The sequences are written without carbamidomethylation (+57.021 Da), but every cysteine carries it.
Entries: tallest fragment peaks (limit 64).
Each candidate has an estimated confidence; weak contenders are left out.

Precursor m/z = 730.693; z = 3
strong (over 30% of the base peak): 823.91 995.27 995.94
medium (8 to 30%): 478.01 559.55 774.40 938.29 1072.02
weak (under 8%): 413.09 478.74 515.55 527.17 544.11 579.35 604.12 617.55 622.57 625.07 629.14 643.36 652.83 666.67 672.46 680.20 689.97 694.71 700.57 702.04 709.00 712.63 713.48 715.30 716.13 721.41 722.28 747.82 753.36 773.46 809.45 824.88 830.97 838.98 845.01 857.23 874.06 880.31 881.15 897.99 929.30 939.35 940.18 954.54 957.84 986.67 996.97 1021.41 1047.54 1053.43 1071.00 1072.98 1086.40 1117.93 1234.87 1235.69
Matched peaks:
y11++: 579.35
y12++: 652.83
y14++: 774.40
y15++: 823.91
y17++: 938.29
y18++: 995.27
b6: 643.36
Sequence: SIDDLVNEFAGSGYGNFKEK
Chance of being right: 0.90
Lower-ranked matches: none found
Modified residues: none
Formula: C97H144N24O34
Calculated mass: 2189.0277 Da
Explained intensity: 42%
Bonds covered: 6 of 19
Protein: Tryptophan--tRNA ligase (trpS, A0A2T5IQZ5)
Location: 256-275
Residues the ladder does not order: S1-I2, D4-L5, N7-E8, A10-K20

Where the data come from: The sample was obtained from Trichococcus patagoniensis. Sample details: strain: DSM 18806T; material: cells; treatment: growth at 0 °C; extract: French press lysate, in-gel tryptic digest; fraction: gel slice c. The digest was prepared with trypsin. Measured on LTQ Orbitrap (CID). Fragment masses are of low resolution, good to about 0.5 m/z.